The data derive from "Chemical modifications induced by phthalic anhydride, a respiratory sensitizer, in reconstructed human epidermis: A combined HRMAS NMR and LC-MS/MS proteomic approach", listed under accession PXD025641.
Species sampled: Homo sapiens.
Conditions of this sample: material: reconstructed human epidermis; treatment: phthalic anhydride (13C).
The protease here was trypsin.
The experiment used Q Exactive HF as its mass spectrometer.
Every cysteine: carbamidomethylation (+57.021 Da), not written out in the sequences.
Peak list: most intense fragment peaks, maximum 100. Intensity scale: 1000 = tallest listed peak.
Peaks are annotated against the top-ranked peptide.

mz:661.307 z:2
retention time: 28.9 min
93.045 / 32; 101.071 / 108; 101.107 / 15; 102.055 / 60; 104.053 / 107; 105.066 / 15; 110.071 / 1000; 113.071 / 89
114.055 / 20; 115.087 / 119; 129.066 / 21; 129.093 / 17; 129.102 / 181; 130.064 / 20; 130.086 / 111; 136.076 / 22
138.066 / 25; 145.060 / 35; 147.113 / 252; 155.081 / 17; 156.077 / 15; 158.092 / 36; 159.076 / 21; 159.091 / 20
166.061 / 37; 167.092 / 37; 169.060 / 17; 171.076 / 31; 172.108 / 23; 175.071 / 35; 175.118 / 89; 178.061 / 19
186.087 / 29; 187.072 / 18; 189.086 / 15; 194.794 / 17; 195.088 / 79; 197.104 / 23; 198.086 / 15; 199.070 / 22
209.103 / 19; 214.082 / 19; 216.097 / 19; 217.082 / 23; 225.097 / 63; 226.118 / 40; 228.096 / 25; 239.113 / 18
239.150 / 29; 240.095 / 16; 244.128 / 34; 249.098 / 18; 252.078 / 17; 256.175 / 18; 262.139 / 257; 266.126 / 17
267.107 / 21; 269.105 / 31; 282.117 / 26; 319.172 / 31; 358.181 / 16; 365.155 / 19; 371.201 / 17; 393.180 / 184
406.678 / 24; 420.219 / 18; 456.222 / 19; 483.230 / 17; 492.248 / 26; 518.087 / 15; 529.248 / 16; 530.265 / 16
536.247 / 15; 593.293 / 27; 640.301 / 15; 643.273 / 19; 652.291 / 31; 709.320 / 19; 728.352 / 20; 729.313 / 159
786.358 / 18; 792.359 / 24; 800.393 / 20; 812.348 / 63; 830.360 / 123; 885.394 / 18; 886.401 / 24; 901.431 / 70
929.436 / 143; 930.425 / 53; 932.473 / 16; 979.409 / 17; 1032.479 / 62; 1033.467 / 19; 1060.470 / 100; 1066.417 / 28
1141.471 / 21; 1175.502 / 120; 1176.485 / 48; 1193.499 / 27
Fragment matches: 101.107 -> imm. K, 102.055 -> imm. E, 104.053 -> imm. M, 129.102 -> y1-H2O, 130.086 -> y1-NH3, 147.113 -> y1, 239.150 -> b2-NH3, 244.128 -> y2-H2O, 256.175 -> b2, 262.139 -> y2, 365.155 -> b6(2+), 371.201 -> b3, 393.180 -> y3, 406.678 -> b7-H2O(2+), 456.222 -> b8-H2O(2+), 492.248 -> y4, 593.293 -> y5, 652.291 -> parent-H2O(2+), 729.313 -> b6, 812.348 -> b7-H2O, 830.360 -> b7, 901.431 -> a8, 929.436 -> b8, 1032.479 -> a9, 1060.470 -> b9, 1066.417 -> y9, 1175.502 -> b10
First choice: VRDENDTVMDK 0.99
Mods: none; Formula: C52H88N16O22S; Cleavages seen: 7 of 10; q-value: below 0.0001; Residues the ladder does not order: V1-R2, E4-D6